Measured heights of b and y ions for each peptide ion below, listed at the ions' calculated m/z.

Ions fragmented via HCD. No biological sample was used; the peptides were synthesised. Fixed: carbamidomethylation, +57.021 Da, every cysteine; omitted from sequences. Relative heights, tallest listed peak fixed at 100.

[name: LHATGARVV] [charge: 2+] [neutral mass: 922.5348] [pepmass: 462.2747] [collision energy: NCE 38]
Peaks
673.399  100 <y7>
251.150  88 <b2>
602.362  48 <y6>
405.733  24 <y8^2+>
501.314  14 <y5>
322.187  14 <b3>
810.458  3 <y8>
217.155  2 <y2>
373.256  2 <y3>
444.293  2 <y4>
118.086  1 <y1>
423.235  1 <b4>
354.201  1 <b7^2+>
551.294  1 <b6>
212.121  1 <b4^2+>
480.257  1 <b5>
403.735  1 <b8^2+>
301.685  1 <y6^2+>

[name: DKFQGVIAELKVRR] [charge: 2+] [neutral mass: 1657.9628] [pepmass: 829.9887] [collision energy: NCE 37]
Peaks
175.119  100 <y1>
772.475  56 <y13^2+>
244.129  31 <b2>
984.631  29 <y8>
391.198  26 <b3>
708.428  22 <y12^2+>
1140.721  16 <y10>
634.893  16 <y11^2+>
871.547  14 <y7>
671.468  11 <y5>
800.510  9 <y6>
570.864  7 <y10^2+>
519.256  5 <b4>
576.278  5 <b5>
331.220  4 <y2>
430.288  4 <y3>

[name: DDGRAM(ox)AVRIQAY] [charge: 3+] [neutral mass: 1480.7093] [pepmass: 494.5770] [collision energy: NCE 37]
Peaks
182.081  100 <y1>
615.306  26 <b11^2+>
626.335  20 <y11^2+>
494.735  16 <b9^2+>
253.118  16 <y2>
231.061  13 <b2>
650.362  9 <y5>
820.468  7 <y7>
551.277  6 <b10^2+>
444.184  5 <b4>
683.848  5 <y12^2+>
650.825  4 <b12^2+>
749.430  4 <y6>
515.221  4 <b5>
733.293  3 <b7>
331.632  2 <b6^2+>
662.256  2 <b6>
832.362  1 <b8>
222.596  1 <b4^2+>
367.150  1 <b7^2+>

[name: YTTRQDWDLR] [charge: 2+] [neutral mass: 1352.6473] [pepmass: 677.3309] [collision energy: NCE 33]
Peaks
288.203  100 <y2>
1066.459  53 <b8>
175.119  24 <y1>
765.353  20 <b6>
589.309  12 <y4>
1179.543  3 <b9>
832.395  3 <y6>
522.267  3 <b4>
704.336  3 <y5>
545.275  3 <y8^2+>
265.118  3 <b2>
951.432  2 <b7>

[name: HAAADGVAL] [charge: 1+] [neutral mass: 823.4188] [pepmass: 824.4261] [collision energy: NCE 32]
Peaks
209.103  100 <b2>
622.294  92 <b7>
466.204  60 <b5>
280.140  44 <b3>
693.331  42 <b8>
351.178  40 <b4>
523.226  39 <b6>
616.330  4 <y7>

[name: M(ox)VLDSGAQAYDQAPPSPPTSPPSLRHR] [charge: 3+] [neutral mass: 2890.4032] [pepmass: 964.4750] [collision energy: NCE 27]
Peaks
1323.157  100 <y25^2+>
1266.615  91 <y24^2+>
763.415  79 <y14^2+>
1209.101  59 <y23^2+>
622.847  54 <y11^2+>
247.111  53 <b2>
360.195  47 <b3>
1165.585  41 <y22^2+>
862.963  40 <y16^2+>
431.754  30 <y7^2+>
1037.527  24 <y19^2+>
1002.008  19 <y18^2+>
1101.556  17 <y20^2+>
920.477  15 <y17^2+>
175.119  15 <y1>
475.222  12 <b4>
714.889  11 <y13^2+>
798.934  9 <y15^2+>
1137.075  9 <y21^2+>
574.320  6 <y10^2+>
475.270  6 <y8^2+>
1372.691  6 <y26^2+>
690.313  5 <b7>
1366.594  5 <b13>
562.254  4 <b5>
312.178  4 <y2>
818.371  3 <b8>
383.228  3 <y6^2+>
889.408  3 <b9>

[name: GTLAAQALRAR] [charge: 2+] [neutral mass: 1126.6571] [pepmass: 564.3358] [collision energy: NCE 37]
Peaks
175.119  100 <y1>
785.474  77 <y7>
856.511  77 <y8>
485.301  66 <y9^2+>
428.759  58 <y8^2+>
272.160  53 <b3>
714.437  51 <y6>
343.198  49 <b4>
586.378  39 <y5>
159.076  39 <b2>
246.156  36 <y2>
882.516  32 <b9>
393.241  32 <y7^2+>
953.553  29 <b10>
535.825  22 <y10^2+>
515.341  21 <y4>
414.235  17 <b5>
402.257  16 <y3>
357.722  14 <y6^2+>
969.595  12 <y9>
293.693  8 <y5^2+>

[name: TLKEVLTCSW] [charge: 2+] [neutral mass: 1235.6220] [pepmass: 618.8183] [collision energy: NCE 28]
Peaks
292.129  100 <y2>
205.097  81 <y1>
571.345  47 <b5>
684.429  35 <b6>
452.160  33 <y3>
1022.498  22 <y8>
785.477  19 <b7>
553.208  18 <y4>
215.139  18 <b2>
472.277  17 <b4>
1032.539  15 <b9>
945.507  14 <b8>
666.292  9 <y5>
393.242  6 <b7^2+>
343.234  6 <b3>
473.257  4 <b8^2+>
342.718  2 <b6^2+>
516.773  2 <b9^2+>

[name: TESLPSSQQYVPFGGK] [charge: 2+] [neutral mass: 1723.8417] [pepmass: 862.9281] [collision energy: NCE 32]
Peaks
505.277  100 <y5>
1294.643  36 <y12>
318.130  35 <b3>
231.098  29 <b2>
647.825  16 <y12^2+>
261.156  15 <y3>
604.345  9 <y6>
895.467  8 <y8>
767.409  8 <y7>
1197.590  7 <y11>
1110.558  6 <y10>
147.113  6 <y1>
408.224  4 <y4>

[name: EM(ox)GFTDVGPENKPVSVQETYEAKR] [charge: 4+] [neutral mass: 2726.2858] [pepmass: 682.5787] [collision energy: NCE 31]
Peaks
644.666  100 <y17^3+>
703.867  72 <y12^2+>
966.495  71 <y17^2+>
896.447  62 <y7>
666.357  57 <y5>
749.713  56 <y20^3+>
767.405  56 <y6>
677.688  51 <y18^3+>
625.658  42 <y16^3+>
1024.506  36 <y8>
937.984  36 <y16^2+>
503.294  33 <y4>
175.119  26 <y1>
277.085  26 <b2>
374.251  25 <y3>
716.031  25 <y19^3+>
384.206  23 <y6^2+>
512.757  22 <y8^2+>
817.743  22 <y22^3+>
1406.727  22 <y12>
605.807  18 <y10^2+>
824.936  14 <y14^2+>
562.291  13 <y9^2+>
697.250  13 <b6>
333.682  12 <y5^2+>
1073.542  11 <y19^2+>
1016.029  11 <y18^2+>
448.727  10 <y7^2+>
767.915  10 <y13^2+>
655.341  9 <y11^2+>
1210.606  9 <y10>
334.107  8 <b3>
303.214  7 <y2>
1123.574  7 <y9>
798.736  7 <y21^3+>
889.458  6 <y15^2+>
796.318  6 <b7>
550.293  5 <y14^3+>
512.279  4 <y13^3+>
802.867  4 <b15^2+>
593.307  4 <y15^3+>
481.175  4 <b4>
853.340  4 <b8>
469.581  4 <y12^3+>

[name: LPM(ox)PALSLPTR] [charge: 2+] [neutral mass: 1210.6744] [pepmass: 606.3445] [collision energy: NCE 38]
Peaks
854.509  100 <y8>
573.336  18 <y5>
686.420  15 <y6>
757.457  11 <y7>
373.219  10 <y3>
427.758  9 <y8^2+>
175.119  6 <y1>
211.144  5 <b2>
486.303  5 <y4>
1001.545  4 <y9>
549.802  3 <y10^2+>
358.180  3 <b3>
501.276  2 <y9^2+>
276.167  2 <y2>
526.269  1 <b5>
1098.598  1 <y10>
726.385  1 <b7>
379.232  1 <y7^2+>
639.353  1 <b6>
343.713  1 <y6^2+>